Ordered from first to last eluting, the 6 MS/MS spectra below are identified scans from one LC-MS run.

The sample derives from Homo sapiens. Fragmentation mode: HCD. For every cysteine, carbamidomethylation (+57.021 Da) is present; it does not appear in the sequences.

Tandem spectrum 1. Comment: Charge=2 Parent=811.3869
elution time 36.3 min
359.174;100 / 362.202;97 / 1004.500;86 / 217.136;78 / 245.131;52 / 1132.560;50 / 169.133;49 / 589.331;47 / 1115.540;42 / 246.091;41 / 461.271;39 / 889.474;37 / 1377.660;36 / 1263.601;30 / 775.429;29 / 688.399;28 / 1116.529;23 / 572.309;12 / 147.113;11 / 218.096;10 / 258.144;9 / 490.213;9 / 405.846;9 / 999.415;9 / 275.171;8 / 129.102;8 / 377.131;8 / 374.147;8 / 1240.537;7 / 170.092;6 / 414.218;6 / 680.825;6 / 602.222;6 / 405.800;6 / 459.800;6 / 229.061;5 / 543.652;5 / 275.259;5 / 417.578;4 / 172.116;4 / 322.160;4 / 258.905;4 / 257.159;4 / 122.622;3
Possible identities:
* IMNMQDNSVQVSQK (prob. 0.99)
Backbone bonds with an ion: 12 of 13
Precursor neutral mass: 1620.759 Da
Ions assigned: 359.17 b3 | 362.20 y3 | 1004.50 y9 | 217.14 a2 | 245.13 b2 | 1132.56 y10 | 589.33 y5 | 1115.54 y10-NH3 | 246.09 int(MN) | 461.27 y4 | 889.47 y8 | 1263.60 y11 | 775.43 y7 | 688.40 y6 | 572.31 y5-NH3 | 147.11 y1 | 218.10 int(MN-CO) | 258.14 y2-NH3 | 490.21 b4 | 275.17 y2 | 129.10 y1-H2O | 377.13 int(MNM) | 374.15 int(NMQ) | 257.16 y2-H2O

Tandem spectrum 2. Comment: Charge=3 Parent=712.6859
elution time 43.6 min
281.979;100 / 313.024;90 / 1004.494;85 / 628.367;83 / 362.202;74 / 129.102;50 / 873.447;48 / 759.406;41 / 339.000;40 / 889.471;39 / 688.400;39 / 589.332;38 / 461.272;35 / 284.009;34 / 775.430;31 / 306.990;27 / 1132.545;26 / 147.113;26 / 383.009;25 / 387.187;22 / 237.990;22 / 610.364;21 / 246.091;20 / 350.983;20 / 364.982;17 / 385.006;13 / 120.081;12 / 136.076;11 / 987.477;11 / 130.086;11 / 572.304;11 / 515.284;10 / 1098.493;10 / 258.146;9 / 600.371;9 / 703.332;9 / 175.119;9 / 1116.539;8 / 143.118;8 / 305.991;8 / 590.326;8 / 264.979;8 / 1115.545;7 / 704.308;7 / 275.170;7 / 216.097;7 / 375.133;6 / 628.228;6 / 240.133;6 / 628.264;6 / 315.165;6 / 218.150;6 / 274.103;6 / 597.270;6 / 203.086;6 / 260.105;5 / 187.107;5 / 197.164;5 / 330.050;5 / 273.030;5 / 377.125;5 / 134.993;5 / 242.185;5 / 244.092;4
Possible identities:
* KISDAIMNMQDNSVQVSQK (prob. 0.99)
Backbone bonds with an ion: 15 of 18
Precursor neutral mass: 2135.036 Da
Ions assigned: 1004.49 b9 | 628.37 b6 | 362.20 y3 | 129.10 y1-H2O | 873.45 b8 | 759.41 b7 | 889.47 y8 | 688.40 y6 | 589.33 y5 | 461.27 y4 | 775.43 y7 | 1132.55 b10 | 147.11 y1 | 387.19 int(ISDA) | 610.36 b6-H2O | 246.09 int(MN) | 987.48 b9-NH3 | 130.09 y1-NH3 | 572.30 y5-NH3 | 515.28 b5 | 258.15 b5 2+ | 600.37 a6 | 1116.54 y10-NH3 isotope | 1115.55 y10-NH3 | 275.17 y2 | 216.10 int(SQ) | 375.13 int(MQD) | 315.17 int(SVQ) | 274.10 int(SDA) | 260.11 int(MQ) | 187.11 int(SV) | 242.19 b2 | 244.09 int(QD)

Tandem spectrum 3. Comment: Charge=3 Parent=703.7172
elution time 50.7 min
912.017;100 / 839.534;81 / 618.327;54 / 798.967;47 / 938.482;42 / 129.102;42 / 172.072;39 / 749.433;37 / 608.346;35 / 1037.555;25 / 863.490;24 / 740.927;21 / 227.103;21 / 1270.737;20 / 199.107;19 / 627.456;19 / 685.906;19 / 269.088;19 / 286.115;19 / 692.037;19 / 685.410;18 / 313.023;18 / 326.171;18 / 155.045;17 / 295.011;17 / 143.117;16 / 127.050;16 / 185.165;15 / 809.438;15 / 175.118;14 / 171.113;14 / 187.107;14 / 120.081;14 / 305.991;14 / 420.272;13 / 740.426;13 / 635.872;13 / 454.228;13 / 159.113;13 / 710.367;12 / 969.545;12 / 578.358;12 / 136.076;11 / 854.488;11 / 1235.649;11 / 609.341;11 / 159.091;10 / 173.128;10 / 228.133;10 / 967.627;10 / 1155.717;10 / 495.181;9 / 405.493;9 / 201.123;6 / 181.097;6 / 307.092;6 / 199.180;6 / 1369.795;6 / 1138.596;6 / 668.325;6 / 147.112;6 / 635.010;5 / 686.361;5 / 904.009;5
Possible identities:
* GNNPEVQVDTSKPDILILR with an M+1 precursor (prob. 0.90)
Backbone bonds with an ion: 12 of 18
Precursor neutral mass: 2108.130 Da (M+1 peak)
Ions assigned: 912.02 y16 2+ | 839.53 y7 | 798.97 y14 2+ | 172.07 b2 | 749.43 y13 2+ | 608.35 y16 3+ | 863.49 y15 2+ | 740.93 y13-NH3 2+ | 227.10 int(PE) | 1270.74 y11 | 199.11 int(PE-CO) | 627.46 y5 | 685.91 y12 2+ isotope | 269.09 b3-NH3 | 286.12 b3 | 685.41 y12 2+ | 326.17 int(PEV) | 155.05 b2-NH3 | 175.12 y1 | 420.27 y7 2+ | 740.43 y13-H2O 2+ | 635.87 y11 2+ | 454.23 int(PEVQ) | 578.36 y10 2+ | 854.49 y15-H2O 2+ | 228.13 int(VQ) | 967.63 y8 | 1155.72 y10 | 495.18 b5-NH3 | 1369.80 y12 | 668.33 int(PEVQVD)

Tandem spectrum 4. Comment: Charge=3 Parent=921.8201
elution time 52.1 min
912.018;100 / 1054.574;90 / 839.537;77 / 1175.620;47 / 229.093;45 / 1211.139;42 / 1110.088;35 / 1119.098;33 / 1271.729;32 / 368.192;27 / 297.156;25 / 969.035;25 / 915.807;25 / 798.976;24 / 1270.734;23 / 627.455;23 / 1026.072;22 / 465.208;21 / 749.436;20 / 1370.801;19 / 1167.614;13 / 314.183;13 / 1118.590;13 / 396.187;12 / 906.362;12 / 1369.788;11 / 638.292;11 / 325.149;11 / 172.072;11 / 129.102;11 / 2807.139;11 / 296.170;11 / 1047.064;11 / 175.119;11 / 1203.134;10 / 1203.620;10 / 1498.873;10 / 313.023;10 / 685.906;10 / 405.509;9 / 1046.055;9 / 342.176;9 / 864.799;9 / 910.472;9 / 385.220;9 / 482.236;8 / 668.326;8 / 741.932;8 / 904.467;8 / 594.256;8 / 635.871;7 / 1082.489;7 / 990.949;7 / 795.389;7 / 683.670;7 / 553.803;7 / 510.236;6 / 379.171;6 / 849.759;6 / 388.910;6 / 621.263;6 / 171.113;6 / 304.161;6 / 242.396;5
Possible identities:
* GNGLANQGNNPEVQVDTSKPDILILR with an M+1 precursor (prob. 0.90)
Backbone bonds with an ion: 14 of 25
Precursor neutral mass: 2762.438 Da (M+1 peak)
Ions assigned: 912.02 y16 2+ | 1054.57 y19 2+ | 839.54 y7 | 1175.62 y21 2+ | 229.09 b3 | 1211.14 y22 2+ | 1110.09 y20-NH3 2+ | 1119.10 y20 2+ isotope | 1271.73 y11 isotope | 969.04 y17 2+ | 915.81 prec-NH3 3+ | 798.98 y14 2+ | 1270.73 y11 | 627.46 y5 | 749.44 y13 2+ | 314.18 a4 | 1118.59 y20 2+ | 396.19 b5-NH3 | 638.29 b7-NH3 | 325.15 b4-NH3 | 172.07 b2 | 175.12 y1 | 1046.06 y19-NH3 2+ | 342.18 b4 | 668.33 int(PEVQVD) | 635.87 y11 2+ | 510.24 b6-NH3 | 171.11 int(GL)

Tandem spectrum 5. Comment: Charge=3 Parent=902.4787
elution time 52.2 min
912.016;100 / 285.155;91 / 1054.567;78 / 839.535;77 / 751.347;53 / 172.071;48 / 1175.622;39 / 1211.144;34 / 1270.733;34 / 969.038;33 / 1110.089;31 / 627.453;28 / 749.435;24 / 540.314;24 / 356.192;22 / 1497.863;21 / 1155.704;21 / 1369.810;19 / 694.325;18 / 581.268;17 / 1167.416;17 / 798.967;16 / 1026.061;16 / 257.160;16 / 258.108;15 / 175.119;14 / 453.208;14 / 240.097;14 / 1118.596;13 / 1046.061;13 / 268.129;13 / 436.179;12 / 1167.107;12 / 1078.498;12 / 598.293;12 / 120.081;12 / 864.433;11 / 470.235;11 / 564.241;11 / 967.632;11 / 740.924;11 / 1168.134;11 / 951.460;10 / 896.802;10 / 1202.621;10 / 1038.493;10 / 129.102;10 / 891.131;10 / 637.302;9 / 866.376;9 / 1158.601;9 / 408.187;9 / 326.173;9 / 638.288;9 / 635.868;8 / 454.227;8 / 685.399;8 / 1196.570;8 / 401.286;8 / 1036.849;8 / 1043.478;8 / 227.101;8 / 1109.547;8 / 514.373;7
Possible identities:
* NGLANQGNNPEVQVDTSKPDILILR (prob. 0.99)
Backbone bonds with an ion: 19 of 24
Precursor neutral mass: 2704.414 Da
Ions assigned: 912.02 y16 2+ | 285.16 b3 | 1054.57 y19 2+ | 839.54 y7 | 751.35 b8-H2O | 172.07 b2 | 1175.62 y21 2+ | 1211.14 y22 2+ | 1270.73 y11 | 969.04 y17 2+ | 1110.09 y20-NH3 2+ | 627.45 y5 | 749.44 y13 2+ | 356.19 b4 | 1497.86 y13 | 1155.70 y10 | 1369.81 y12 | 581.27 b6-NH3 | 798.97 y14 2+ | 1026.06 y18 2+ | 257.16 a3 | 175.12 y1 | 453.21 b5-NH3 | 1118.60 y20 2+ | 1046.06 y19-NH3 2+ | 268.13 b3-NH3 | 1167.11 y21-NH3 2+ | 598.29 b6 | 470.24 b5 | 967.63 y8 | 740.92 y13-NH3 2+ | 896.80 prec-NH3 3+ | 1202.62 y22-NH3 2+ | 637.30 b7-H2O | 866.38 b9-NH3 | 326.17 int(PEV) | 638.29 b7-NH3 | 635.87 y11 2+ | 454.23 int(PEVQ) | 685.40 y12 2+ | 401.29 y3 | 227.10 int(PE) | 514.37 y4

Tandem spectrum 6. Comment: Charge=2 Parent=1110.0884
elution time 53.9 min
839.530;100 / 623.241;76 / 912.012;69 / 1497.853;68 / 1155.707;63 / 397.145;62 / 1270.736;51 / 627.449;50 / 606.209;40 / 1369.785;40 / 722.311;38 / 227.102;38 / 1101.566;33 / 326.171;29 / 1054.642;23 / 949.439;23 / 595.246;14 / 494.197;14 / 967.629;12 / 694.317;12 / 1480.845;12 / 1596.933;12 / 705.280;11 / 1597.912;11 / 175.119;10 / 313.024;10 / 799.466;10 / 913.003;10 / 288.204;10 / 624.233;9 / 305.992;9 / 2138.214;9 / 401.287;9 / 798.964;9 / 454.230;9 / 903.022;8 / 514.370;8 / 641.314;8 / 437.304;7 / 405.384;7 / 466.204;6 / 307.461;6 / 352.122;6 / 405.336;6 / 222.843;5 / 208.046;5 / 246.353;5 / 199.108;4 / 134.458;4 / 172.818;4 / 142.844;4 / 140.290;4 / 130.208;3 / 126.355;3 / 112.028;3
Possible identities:
* [-17.0265]-QGNNPEVQVDTSKPDILILR (prob. 0.99)
Backbone bonds with an ion: 15 of 19
Precursor neutral mass: 2218.162 Da
Ions assigned: 839.53 y7 | 623.24 b6 | 912.01 y16 2+ | 1497.85 y13 | 1155.71 y10 | 397.15 b4 | 1270.74 y11 | 627.45 y5 | 606.21 b6-NH3 | 1369.79 y12 | 722.31 b7 | 227.10 int(PE) | 1101.57 prec-NH3 2+ | 326.17 int(PEV) | 1054.64 y9 | 949.44 b9 | 595.25 a6 | 494.20 b5 | 967.63 y8 | 694.32 a7 | 1480.85 y13-NH3 | 1596.93 y14 | 705.28 b7-NH3 | 175.12 y1 | 799.47 y14 2+ isotope | 288.20 y2 | 401.29 y3 | 798.96 y14 2+ | 454.23 int(PEVQ) | 903.02 y16-H2O 2+ | 514.37 y4 | 466.20 a5 | 199.11 int(PE-CO)